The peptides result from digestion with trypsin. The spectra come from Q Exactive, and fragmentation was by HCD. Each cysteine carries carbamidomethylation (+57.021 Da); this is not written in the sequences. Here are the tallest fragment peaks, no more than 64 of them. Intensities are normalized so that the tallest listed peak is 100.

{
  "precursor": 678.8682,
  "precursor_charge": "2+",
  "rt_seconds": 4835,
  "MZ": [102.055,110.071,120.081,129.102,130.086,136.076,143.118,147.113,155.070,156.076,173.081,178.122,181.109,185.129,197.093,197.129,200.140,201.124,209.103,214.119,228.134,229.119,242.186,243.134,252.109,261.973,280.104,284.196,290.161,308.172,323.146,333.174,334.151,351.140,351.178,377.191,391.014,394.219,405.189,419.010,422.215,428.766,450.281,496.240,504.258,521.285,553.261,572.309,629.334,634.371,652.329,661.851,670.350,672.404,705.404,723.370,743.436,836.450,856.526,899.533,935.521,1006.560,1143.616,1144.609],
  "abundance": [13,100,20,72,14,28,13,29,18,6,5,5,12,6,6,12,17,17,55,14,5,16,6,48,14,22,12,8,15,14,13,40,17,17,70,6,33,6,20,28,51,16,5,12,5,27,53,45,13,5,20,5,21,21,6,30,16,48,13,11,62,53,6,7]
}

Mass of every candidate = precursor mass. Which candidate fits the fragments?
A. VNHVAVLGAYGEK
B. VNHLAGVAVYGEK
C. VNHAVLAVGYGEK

Answer: C, VNHAVLAVGYGEK. b and y ions matched in the spectrum: 11 for A, 9 for B and 18 for C.

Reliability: 99%
Interpreted peaks:
immonium E 102.055
immonium H 110.071
y1-H2O 129.102
y1-NH3 130.086
immonium Y 136.076
y1 147.113
int HA-CO 181.109
int LA 185.129
b2-NH3 197.093
int HA 209.103
b2 214.119
int AVG 228.134
int NH 252.109
int AVL 284.196
int HAV 308.172
int NHA 323.146
y3 333.174
b3-NH3 334.151
b3 351.178
a4 394.219
b4-NH3 405.189
b4 422.215
y4 496.240
b5-NH3 504.258
b5 521.285
y5 553.261
y11(2+) 572.309
y12(2+) 629.334
b6 634.371
y6 652.329
precursor-NH3(2+) 670.350
b7 705.404
y7 723.370
y8 836.450
y9 935.521
y10 1006.560
y11 1143.616
y11 13C 1144.609